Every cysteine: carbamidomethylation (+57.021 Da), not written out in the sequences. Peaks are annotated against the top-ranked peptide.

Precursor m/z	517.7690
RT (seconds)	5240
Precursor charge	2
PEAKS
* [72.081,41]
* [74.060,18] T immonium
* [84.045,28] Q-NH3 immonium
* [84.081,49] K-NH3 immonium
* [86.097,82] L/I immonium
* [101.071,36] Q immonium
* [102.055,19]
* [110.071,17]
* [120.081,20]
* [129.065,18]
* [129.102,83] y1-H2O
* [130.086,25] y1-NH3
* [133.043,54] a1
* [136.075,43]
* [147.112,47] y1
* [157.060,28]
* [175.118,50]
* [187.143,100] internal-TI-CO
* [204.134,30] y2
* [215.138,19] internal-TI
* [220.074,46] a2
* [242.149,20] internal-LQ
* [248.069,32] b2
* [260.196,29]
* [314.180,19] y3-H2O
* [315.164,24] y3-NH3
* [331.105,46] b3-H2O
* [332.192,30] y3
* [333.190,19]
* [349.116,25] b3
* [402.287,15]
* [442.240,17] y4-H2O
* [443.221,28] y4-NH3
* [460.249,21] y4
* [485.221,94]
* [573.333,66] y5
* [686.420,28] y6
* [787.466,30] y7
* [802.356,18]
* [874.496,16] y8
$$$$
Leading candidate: CSTILQQGK
Match confidence: very strong
Modified residues: only the fixed ones; Elemental formula: C42H75N13O15S; Monoisotopic mass: 1033.5226 Da; Precursor mass error: +0.8 ppm; Intensity explained: 71%; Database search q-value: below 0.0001; Protein match: Sodium/potassium-transporting ATPase subunit alpha (atp1a3a, Q6P271); Residues: 518-526; Species: Danio rerio; Neutral mass: 1033.523 Da

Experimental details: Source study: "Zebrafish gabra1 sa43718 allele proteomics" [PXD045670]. The sample was prepared from Danio rerio. Sample conditions: material: whole brain homogenate. Enzyme: trypsin. Instrument for these spectra: Q Exactive.